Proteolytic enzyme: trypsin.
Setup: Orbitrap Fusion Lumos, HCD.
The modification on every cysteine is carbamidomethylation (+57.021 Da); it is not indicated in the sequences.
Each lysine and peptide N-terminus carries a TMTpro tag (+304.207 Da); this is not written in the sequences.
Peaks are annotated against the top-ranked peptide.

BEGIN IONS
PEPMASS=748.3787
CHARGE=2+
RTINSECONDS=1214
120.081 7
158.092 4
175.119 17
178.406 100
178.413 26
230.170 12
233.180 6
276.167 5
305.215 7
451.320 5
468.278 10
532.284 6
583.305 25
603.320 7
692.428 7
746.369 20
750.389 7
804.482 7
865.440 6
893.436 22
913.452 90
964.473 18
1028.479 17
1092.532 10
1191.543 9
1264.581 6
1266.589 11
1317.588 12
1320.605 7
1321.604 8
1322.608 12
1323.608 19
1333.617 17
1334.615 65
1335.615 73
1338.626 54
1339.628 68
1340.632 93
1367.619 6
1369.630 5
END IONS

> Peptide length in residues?
9 residues.

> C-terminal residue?
Arginine (R).

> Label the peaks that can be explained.
* 120.081 = F immonium
* 158.092 = y1-NH3
* 175.119 = y1
* 276.167 = y2
* 305.215 = cleaved tag
* 468.278 = b1
* 532.284 = y4
* 583.305 = b2
* 603.320 = y5
* 746.369 = b3
* 750.389 = y6
* 865.440 = a4
* 893.436 = b4
* 913.452 = y7
* 964.473 = b5
* 1028.479 = y8
* 1092.532 = b6

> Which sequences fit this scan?
  YDYFAQQTR 99%

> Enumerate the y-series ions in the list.
y1, y2, y4, y5, y6, y7 and y8.

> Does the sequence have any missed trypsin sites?
None present.

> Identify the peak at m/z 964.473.
The peak at m/z 964.473 is b5: the first 5 residues (YDYFA), charge 1+.